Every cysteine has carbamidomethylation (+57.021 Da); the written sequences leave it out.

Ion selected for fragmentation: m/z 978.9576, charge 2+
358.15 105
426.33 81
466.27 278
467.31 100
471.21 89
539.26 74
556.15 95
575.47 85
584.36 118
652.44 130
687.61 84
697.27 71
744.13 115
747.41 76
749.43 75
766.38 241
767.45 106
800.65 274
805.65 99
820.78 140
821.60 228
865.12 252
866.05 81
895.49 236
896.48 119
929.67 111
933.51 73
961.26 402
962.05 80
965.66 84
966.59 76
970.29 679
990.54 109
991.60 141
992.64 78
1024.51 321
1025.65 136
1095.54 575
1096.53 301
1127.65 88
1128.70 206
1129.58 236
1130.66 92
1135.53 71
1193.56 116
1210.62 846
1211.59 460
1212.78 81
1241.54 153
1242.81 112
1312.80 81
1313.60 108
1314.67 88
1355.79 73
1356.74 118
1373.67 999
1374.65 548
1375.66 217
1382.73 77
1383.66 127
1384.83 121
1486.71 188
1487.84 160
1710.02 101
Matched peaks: 1373.67 [y11], 1210.62 [y10], 970.29 [precursor-H2O++], 1095.54 [y9], 1374.65 [y11 isotope], 1211.59 [y10 isotope], 1024.51 [y8], 1096.53 [y9 isotope], 466.27 [y3], 800.65 [y13++], 865.12 [y14++], 766.38 [y6], 895.49 [y7], 1486.71 [y12], 1487.84 [y12 isotope], 1025.65 [y8 isotope], 652.44 [y5], 896.48 [y7 isotope], 584.36 [b5], 1193.56 [y10-NH3], 744.13 [y12++], 929.67 [y15++], 767.45 [y6 isotope], 358.15 [b3], 467.31 [y3 isotope], 471.21 [b4], 687.61 [y11++], 747.41 [b6], 749.43 [y6-NH3], 539.26 [y9-H2O++], 1355.79 [y11-H2O], 933.51 [b8]
Top candidate: VEELLYDAEENADKYR
P(correct): 90%
PTMs: none
Elemental formula: C85H129N21O32
Bonds covered: 12 of 15
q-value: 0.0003
Protein: Septation ring formation regulator EzrA (ezrA, O34894)
Position in protein: 82-97
Taxon: Bacillus subtilis
Neutral mass: 1955.901 Da
Stretches of unproven order: A12-D13, K14-R16

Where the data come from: Organism of origin: Bacillus subtilis subsp. subtilis str. 168. Experimental condition: strain: 168 trp+; material: cells; extract: trypsin digest; method: LTQ Orbitrap Elite, CID. Cleavage enzyme: trypsin. Fragmentation was carried out by CID. The fragment scans are low resolution (about ±0.5 m/z).